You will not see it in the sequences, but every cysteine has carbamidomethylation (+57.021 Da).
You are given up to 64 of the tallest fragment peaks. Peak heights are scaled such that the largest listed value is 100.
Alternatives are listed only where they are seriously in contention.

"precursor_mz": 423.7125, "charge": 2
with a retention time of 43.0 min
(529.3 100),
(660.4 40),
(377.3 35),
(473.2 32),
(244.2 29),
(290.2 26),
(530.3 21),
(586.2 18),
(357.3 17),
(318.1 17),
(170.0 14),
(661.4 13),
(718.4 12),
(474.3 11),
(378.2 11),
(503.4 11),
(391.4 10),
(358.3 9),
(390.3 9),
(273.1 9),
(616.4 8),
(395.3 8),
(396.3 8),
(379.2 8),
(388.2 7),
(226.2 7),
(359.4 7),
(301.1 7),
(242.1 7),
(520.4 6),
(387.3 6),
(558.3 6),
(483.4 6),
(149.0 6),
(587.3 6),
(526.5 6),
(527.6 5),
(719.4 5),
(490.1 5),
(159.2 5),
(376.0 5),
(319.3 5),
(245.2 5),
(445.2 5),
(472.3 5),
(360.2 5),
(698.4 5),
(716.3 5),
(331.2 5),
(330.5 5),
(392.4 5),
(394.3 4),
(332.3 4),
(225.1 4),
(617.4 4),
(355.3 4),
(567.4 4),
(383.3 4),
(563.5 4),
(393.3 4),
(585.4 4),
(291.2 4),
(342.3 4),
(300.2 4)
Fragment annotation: 244.2 = y2 +PK, 357.3 = y3 +I, 472.3 = y4 +D, 529.3 = y5 +G, 660.4 = y6 +M, 318.1 = b2 +WM, 490.1 = b4 +GD, 226.2 = y2-H2O, 300.2 = b2-H2O, 290.2 = a2, 530.3 = y5 M+1, 661.4 = y6 M+1
Potential peptides:
- WMGDIPK (99%)
Modifications: none
Calculated mass: 845.4106 Da
Matched intensity: 42%
Bonds covered: 5 of 6
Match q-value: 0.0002
Source protein: Glycosomal membrane protein (TCDM_14211, V5BEE7)
Position in protein: 63-69
Taxon: Trypanosoma cruzi
Neutral mass: 845.410 Da
Order not shown by the fragments: P6-K7

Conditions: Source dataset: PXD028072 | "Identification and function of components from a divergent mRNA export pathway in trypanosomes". Biological source: Trypanosoma cruzi Dm28c. Conditions of this sample: strain: Dm28c; genotype: wild type. Proteins were subjected to digestion with trypsin. MS used: LTQ Orbitrap XL ETD. MS2 resolution: low (0.5 m/z tolerance).